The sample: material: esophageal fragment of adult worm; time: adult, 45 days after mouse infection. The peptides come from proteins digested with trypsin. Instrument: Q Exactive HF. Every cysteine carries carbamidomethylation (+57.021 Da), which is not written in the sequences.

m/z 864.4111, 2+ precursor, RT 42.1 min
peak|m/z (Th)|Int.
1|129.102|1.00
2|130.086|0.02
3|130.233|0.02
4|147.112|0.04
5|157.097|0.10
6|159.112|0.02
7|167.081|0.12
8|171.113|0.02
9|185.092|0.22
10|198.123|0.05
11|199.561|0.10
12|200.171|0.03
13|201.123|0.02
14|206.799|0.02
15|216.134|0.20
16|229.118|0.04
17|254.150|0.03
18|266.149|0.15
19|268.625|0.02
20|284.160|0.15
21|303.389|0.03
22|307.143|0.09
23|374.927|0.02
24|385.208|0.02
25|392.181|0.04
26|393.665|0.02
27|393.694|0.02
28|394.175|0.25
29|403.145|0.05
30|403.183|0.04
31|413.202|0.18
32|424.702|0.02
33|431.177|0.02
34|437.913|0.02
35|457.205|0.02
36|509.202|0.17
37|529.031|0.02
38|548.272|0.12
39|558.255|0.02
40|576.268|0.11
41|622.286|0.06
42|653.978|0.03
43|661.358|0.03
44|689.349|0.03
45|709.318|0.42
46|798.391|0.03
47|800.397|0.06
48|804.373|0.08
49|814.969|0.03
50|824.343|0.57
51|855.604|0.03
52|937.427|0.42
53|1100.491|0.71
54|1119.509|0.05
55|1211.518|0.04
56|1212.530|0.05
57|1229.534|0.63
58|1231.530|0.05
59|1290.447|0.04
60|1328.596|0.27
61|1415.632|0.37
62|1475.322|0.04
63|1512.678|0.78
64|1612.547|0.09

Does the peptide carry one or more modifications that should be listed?
Nope.

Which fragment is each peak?
y1 +K 147.112
y2 +C 307.143
y3 +S 394.175
y4 +D 509.202
y5 +L 622.286
y6 +S 709.318
y7 +D 824.343
y8 +I 937.427
y9 +Y 1100.491
y10 +E 1229.534
y11 +V 1328.596
y12 +S 1415.632
y13 +P 1512.678
b2 +SK 216.134
y1-H2O 129.102
y1-NH3 130.086
y10-H2O 1211.518
b2-H2O 198.123
internal PS-CO 157.097
internal PS-H2O 167.081
internal PS 185.092
internal SL 201.123
internal VE 229.118
internal PSV-H2O 266.149
internal PSV 284.160
internal VEY 392.181
internal SLDS 403.183
internal PSVE 413.202
internal DSLD 431.177
internal PSVEY 576.268
internal PSVEYI 689.349
y10-H2O 13C 1212.530

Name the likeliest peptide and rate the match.
SKPSVEYIDSLDSCK
Confidence in the match: 99%

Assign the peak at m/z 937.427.
The m/z 937.427 peak is y8, meaning the last 8 residues (IDSLDSCK), charge 1+.